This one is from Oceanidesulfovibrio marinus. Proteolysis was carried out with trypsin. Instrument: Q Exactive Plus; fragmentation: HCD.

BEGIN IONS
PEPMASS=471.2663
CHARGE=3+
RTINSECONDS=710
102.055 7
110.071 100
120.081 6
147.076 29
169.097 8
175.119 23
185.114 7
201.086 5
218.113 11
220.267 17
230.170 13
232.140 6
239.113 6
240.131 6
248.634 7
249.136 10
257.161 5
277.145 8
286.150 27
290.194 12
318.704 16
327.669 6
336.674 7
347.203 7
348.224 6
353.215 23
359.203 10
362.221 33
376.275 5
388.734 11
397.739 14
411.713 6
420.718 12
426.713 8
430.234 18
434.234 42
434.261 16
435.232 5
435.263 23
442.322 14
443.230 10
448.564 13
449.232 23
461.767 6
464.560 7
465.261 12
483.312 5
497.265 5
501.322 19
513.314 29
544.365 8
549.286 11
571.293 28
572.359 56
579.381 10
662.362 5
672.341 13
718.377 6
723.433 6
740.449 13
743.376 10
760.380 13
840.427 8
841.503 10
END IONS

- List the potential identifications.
  [+229.1629]-LGTAPATHSATR, almost certain, 99%

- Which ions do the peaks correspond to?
  110.071  imm H
169.097  int AP
175.119  y1
230.170  whole tag
239.113  int TH
277.145  y5-H2O++
286.150  y5++
327.669  y6-H2O++
336.674  y6++
347.203  y3
411.713  y8-H2O++
420.718  y8++
434.234  y4
465.261  precursor-H2O+++
483.312  b3-H2O
501.322  b3
544.365  a4
571.293  y5
572.359  b4
672.341  y6
740.449  b6
743.376  y7
840.427  y8
841.503  b7

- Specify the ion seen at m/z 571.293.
  That's y5 at m/z 571.293, in other words the last 5 residues (HSATR), charge 1+.